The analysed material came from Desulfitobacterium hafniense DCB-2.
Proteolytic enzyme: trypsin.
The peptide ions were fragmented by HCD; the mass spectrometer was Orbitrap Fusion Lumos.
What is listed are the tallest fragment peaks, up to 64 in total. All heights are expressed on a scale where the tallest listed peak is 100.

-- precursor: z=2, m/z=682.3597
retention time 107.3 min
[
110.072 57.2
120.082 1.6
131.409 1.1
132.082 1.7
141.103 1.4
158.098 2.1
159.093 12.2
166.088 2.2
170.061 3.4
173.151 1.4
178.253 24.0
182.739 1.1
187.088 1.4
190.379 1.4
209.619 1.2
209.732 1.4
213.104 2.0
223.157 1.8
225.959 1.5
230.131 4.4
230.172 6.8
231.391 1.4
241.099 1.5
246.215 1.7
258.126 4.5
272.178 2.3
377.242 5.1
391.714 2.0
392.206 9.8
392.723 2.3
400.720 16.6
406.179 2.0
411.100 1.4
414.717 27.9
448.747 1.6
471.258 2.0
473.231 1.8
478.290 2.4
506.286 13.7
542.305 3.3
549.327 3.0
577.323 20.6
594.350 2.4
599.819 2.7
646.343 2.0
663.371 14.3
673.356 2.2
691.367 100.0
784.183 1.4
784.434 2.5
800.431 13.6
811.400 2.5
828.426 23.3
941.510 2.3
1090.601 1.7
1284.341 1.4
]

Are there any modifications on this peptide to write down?
Yes. To report: a TMT 6/10/11-plex tag on the N-terminus.

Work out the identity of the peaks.
| m/z | ion |
|---|---|
| 166.088 | y1+ |
| 673.356 | y5+ |
| 377.242 | b1+ |
| 506.286 | b2+ |
| 577.323 | b3+ |
| 691.367 | b4+ |
| 828.426 | b5+ |
| 414.717 | b5++ |
| 941.510 | b6+ |
| 471.258 | b6++ |
| 599.819 | b8++ |
| 811.400 | b5-NH3+ |
| 478.290 | a2+ |
| 549.327 | a3+ |
| 663.371 | a4+ |
| 800.431 | a5+ |
| 230.131 | int(WA-CO) |
| 258.126 | int(WA) |
| 110.072 | imm(H) |
| 120.082 | imm(F) |
| 159.093 | imm(W) |
| 230.172 | tag ion |

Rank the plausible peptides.
1. (+229.16)-FEANHIWAF - very high, 99%

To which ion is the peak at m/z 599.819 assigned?
For m/z 599.819, the assignment is b8++: the first 8 residues (FEANHIWA), charge 2+.